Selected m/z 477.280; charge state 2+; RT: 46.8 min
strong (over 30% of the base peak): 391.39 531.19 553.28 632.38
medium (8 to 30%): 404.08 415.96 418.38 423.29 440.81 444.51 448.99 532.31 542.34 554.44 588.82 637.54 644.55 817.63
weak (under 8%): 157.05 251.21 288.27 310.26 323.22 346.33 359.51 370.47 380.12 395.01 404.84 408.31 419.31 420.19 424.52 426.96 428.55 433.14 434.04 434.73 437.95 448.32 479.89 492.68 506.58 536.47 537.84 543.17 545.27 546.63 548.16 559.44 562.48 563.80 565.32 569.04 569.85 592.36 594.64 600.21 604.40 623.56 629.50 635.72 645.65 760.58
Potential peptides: {"TAHILSVGR": "high"}
Mods: none | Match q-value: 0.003
Annotated peaks:
b3+ 310.26
y7++ 391.39
y4+ 418.38
b4+ 423.29
y5+ 531.19
y5+ iso1 532.31
b5+ 536.47
b6+ 623.56
y6+ 644.55
y6+ iso1 645.65

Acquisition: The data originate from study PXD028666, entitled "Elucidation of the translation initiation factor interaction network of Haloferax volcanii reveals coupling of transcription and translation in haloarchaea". Species of origin: Haloferax volcanii. Experimental condition: material: cytoplasmic extract, nickel affinity eluate; extract: His6-tag co-affinity isolation, tryptic digest. Digestion enzyme: trypsin. Note that the data were acquired on LTQ Orbitrap Velos with CID fragmentation. Fragments were measured at unit resolution, so match them within 0.5 m/z.